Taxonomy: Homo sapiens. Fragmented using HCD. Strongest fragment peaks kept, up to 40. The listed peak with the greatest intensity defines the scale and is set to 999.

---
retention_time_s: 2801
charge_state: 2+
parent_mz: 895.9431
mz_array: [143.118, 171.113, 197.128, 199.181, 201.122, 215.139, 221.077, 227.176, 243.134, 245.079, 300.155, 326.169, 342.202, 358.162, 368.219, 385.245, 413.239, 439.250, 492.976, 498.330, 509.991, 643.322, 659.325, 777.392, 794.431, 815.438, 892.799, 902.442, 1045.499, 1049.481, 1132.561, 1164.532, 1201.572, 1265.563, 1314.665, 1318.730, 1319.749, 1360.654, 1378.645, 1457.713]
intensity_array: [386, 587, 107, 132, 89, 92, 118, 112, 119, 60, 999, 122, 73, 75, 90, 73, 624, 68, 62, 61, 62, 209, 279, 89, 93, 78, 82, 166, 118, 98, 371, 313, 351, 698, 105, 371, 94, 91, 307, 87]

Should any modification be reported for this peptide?
Yes (oxidation on M8).

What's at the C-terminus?
D (aspartate).

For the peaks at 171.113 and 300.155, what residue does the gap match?
Gap 129.042: glutamate (E), residue mass 129.043.

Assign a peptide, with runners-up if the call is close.
GIEILTDM(ox)SRPVELSD
ID confidence: 99%

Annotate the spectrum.
ion	m/z
a2	143.118
b2	171.113
PV internal	197.128
IL-CO internal	199.181
LS internal	201.122
LT internal	215.139
y2	221.077
IL internal	227.176
IE internal	243.134
b3	300.155
PVE internal	326.169
VEL internal	342.202
a4	385.245
b4	413.239
y6	659.325
b14-NH3^2+	777.392
y7	815.438
y8	902.442
y9	1049.481
b10	1132.561
y10	1164.532
y11-CH4SO	1201.572
y11	1265.563
y12-H2O	1360.654
y12	1378.645
b13	1457.713

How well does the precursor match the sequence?
The expected m/z is 895.9457, making the error -2.9 ppm.

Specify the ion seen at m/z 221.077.
m/z 221.077 is labelled y2, which refers to the last 2 residues (SD), charge 1+.